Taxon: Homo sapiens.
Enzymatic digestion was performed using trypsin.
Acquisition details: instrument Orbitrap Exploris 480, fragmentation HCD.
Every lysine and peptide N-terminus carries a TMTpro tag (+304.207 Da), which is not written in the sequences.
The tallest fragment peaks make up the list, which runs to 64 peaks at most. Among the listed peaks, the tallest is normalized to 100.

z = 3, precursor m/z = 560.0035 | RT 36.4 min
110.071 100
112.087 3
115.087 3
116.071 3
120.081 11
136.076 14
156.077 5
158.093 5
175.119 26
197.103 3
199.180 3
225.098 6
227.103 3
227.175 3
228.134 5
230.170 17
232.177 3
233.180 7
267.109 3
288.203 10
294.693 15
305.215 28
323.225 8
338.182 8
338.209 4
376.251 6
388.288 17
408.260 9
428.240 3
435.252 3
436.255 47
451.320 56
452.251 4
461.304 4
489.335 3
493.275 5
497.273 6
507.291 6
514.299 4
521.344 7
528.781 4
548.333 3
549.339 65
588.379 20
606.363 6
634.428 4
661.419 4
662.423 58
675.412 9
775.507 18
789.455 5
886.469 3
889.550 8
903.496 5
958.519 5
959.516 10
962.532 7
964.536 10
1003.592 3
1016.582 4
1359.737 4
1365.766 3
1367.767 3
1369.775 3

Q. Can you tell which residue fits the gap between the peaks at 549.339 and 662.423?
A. Here the gap is 113.084, a match for leucine or isoleucine (L/I) with its residue mass of 113.084.

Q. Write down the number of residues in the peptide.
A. Length: 9 residues.

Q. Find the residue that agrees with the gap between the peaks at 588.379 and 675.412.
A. They sit 87.033 apart, and that matches serine (S) (residue mass 87.032).

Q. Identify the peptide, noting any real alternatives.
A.
* MILLNNSHK (0.99)

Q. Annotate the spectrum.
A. imm(H) = 110.071; b2 = 549.339; b3 = 662.423; y1 = 451.320; b1 = 436.255; whole tag = 305.215; y2 = 588.379; b4 = 775.507; y2(2+) = 294.693; a1 = 408.260; y3 = 675.412; b5 = 889.550; a2 = 521.344; int SH = 225.098; y5 = 903.496; y4 = 789.455; int LN = 228.134; a3 = 634.428; y5(2+) = 452.251; y3(2+) = 338.209; y6 = 1016.582; b6 = 1003.592; int IL-CO = 199.180; int SH-CO = 197.103; y5-NH3 = 886.469; int IL = 227.175